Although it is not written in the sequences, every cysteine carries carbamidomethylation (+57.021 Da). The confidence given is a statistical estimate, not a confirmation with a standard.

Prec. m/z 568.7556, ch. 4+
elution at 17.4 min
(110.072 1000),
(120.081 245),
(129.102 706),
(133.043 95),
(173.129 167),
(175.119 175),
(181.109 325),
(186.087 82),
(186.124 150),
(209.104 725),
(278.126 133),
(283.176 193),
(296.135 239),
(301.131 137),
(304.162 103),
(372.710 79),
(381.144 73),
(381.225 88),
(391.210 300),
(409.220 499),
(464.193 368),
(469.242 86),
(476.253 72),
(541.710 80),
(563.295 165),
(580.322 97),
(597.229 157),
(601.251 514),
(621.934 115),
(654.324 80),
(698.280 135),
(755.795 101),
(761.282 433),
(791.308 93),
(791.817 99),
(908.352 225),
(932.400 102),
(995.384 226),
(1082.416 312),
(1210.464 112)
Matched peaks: 110.072 (imm H), 209.104 (b2), 601.251 (y4), 409.220 (b4), 761.282 (y5), 464.193 (y3), 181.109 (a2), 1082.416 (y8), 391.210 (b4-H2O), 120.081 (imm F), 296.135 (b3), 995.384 (y7), 908.352 (y6), 283.176 (int. PGK), 175.119 (y1), 563.295 (b6), 597.229 (y9-NH3²⁺), 186.124 (int. GK), 301.131 (y4²⁺), 698.280 (y11²⁺), 278.126 (b3-H2O), 621.934 (y16³⁺), 1210.464 (y9), 304.162 (y2), 932.400 (y16²⁺), 755.795 (y12²⁺), 791.817 (y13²⁺+i), 133.043 (imm C(cam)), 791.308 (y13²⁺), 381.225 (a4), 469.242 (int. PGKAD), 186.087 (int. GQ), 541.710 (y8²⁺), 372.710 (b8-H2O²⁺), 381.144 (y5²⁺)
Proposed peptide: HASLPGKADGQQSSFCHCER
Probability: 99%
Elemental formula: C92H142N32O32S2; Precursor mass error: +1.0 ppm; Backbone bonds with an ion: 16 of 19; Precursor neutral mass: 2270.993 Da

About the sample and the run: Conditions of this sample: run type: standard. Frag. method: HCD. Origin: chemical peptide synthesis.